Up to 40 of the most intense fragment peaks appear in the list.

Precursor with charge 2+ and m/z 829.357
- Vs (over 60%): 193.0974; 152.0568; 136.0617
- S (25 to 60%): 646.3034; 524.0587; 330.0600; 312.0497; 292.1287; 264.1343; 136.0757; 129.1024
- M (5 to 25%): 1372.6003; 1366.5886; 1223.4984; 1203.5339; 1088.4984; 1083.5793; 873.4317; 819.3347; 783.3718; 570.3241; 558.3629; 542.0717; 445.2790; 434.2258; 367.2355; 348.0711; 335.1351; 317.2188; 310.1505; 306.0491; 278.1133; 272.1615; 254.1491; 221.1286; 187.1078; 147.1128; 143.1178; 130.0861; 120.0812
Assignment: [+57.0215]-YAYDSAFHPDTGEK
Probability: 65%
Ion assignments: 147.1128 = y1 +K, 434.2258 = y4 +TGE, 646.3034 = y6 +PD, 1088.4984 = y10, 1203.5339 = y11 +D, 1366.5886 = y12 +Y, 292.1287 = b2 +[+57.0215]-YA, 129.1024 = y1-H2O, 130.0861 = y1-NH3, 193.0974 = a1, 264.1343 = a2, 120.0812 = imm. F, 136.0757 = imm. Y

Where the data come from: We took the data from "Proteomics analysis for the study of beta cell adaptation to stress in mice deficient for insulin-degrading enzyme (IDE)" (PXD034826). Organism(s): Mus musculus. The sample: strain: NOD; material: pancreatic islets. The proteins had been digested by trypsin. The spectra were recorded on timsTOF. Fragments with a clear isotope pattern were recalculated as singly charged ions.